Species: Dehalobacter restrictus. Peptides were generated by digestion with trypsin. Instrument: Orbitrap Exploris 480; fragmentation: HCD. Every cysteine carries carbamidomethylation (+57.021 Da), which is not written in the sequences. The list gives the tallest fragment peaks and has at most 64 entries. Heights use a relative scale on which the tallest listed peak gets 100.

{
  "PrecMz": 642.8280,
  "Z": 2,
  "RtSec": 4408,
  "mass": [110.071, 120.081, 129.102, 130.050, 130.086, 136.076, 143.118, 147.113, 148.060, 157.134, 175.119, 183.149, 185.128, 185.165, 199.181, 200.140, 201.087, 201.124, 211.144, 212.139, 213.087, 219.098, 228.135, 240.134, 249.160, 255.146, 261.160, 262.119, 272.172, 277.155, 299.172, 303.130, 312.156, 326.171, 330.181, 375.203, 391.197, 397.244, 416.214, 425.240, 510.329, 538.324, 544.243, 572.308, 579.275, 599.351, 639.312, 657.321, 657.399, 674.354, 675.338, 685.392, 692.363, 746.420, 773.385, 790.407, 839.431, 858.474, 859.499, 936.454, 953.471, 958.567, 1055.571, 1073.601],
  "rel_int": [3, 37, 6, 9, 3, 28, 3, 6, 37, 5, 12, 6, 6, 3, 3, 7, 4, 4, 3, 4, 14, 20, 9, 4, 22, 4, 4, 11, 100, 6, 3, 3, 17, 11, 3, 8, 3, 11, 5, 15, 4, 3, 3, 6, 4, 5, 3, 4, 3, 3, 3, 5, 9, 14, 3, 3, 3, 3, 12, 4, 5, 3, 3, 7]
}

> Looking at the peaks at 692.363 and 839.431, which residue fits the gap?
The gap equals 147.068 and corresponds to phenylalanine (F), which has a residue mass of 147.068.

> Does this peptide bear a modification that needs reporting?
No, none.

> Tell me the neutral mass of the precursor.
Using (m/z − 1.00728) × 2, the mass is 1283.641 Da.

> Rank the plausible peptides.
1. YLSTNLFNLAE (99%)

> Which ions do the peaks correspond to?
mz,ion
148.060,y1
219.098,y2
277.155,b2
579.275,b5
692.363,b6
839.431,b7
953.471,b8
130.050,y1-H2O
201.087,y2-H2O
674.354,b6-H2O
675.338,b6-NH3
936.454,b8-NH3
249.160,a2
299.172,int. NLA
303.130,int. STN
375.203,int. NLF
416.214,int. LSTN
120.081,imm(F)
136.076,imm(Y)

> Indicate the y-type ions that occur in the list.
y1 and y2.